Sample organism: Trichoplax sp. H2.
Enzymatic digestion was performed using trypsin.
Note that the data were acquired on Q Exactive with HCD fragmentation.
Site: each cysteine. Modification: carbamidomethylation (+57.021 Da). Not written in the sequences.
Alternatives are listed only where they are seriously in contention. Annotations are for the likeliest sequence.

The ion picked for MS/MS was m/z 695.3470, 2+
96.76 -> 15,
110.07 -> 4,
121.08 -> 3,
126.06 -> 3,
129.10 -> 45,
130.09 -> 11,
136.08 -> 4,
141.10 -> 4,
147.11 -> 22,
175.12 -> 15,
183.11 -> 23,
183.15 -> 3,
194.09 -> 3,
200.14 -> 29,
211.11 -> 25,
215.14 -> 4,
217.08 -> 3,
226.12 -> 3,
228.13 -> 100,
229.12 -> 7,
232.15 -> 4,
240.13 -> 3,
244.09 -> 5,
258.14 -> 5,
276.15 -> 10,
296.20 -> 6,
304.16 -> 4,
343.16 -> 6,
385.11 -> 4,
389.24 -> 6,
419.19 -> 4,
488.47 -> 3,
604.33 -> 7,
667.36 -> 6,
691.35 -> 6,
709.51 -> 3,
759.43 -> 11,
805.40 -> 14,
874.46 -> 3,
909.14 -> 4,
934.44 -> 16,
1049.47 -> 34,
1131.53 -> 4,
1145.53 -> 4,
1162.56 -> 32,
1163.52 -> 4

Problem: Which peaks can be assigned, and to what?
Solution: 147.11: y1 | 276.15: y2 | 389.24: y3 | 604.33: y5 | 691.35: y6 | 805.40: y7 | 934.44: y8 | 1049.47: y9 | 1162.56: y10 | 228.13: b2 | 129.10: y1-H2O | 130.09: y1-NH3 | 258.14: y2-H2O | 1145.53: y10-NH3 | 211.11: b2-NH3 | 200.14: a2 | 229.12: int(LD) | 244.09: int(EN) | 343.16: int(NLD)

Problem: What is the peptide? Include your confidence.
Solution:
#1 INLDENSSQLEK (99%)

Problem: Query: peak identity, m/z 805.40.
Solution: The identity of the m/z 805.40 peak is y7: the last 7 residues (NSSQLEK), charge 1+.

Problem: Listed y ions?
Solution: y1, y2, y3, y5, y6, y7, y8, y9 and y10.

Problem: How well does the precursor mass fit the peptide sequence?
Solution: Referenced to the computed m/z of 695.3464, the error is +0.8 ppm.

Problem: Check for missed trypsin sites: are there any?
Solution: There are none.